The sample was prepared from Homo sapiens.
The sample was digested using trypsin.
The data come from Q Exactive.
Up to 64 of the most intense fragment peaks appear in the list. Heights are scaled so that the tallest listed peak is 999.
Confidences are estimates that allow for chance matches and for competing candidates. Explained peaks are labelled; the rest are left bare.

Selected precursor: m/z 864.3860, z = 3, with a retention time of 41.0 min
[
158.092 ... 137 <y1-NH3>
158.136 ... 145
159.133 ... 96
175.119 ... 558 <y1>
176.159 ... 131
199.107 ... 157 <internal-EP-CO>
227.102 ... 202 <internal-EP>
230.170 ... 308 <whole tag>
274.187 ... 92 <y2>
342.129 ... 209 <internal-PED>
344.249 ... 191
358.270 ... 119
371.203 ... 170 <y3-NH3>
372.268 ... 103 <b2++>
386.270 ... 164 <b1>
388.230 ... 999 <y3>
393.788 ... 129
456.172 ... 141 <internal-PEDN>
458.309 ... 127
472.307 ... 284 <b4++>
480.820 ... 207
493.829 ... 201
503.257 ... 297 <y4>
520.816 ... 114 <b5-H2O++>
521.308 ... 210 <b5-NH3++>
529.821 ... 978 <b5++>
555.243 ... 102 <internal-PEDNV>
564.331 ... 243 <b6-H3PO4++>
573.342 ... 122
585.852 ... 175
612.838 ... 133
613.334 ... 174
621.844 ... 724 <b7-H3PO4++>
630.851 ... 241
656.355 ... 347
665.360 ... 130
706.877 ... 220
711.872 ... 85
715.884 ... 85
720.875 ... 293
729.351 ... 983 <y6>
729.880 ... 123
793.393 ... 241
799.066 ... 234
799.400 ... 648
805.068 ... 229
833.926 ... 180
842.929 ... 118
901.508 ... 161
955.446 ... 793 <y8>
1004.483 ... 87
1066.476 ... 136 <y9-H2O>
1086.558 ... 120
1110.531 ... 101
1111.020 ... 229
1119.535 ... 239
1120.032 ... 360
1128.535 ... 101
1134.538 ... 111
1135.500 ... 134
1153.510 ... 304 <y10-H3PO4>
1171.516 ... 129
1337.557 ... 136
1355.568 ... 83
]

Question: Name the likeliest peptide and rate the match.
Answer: [+229.1629]-RK[+229.1629]AEDS[+79.9663]DS[+79.9663]EPEPEDNVR
Posterior probability: 0.99
Other possibilities: none found

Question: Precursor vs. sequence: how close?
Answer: Expected m/z 864.3858; deviation +0.3 ppm.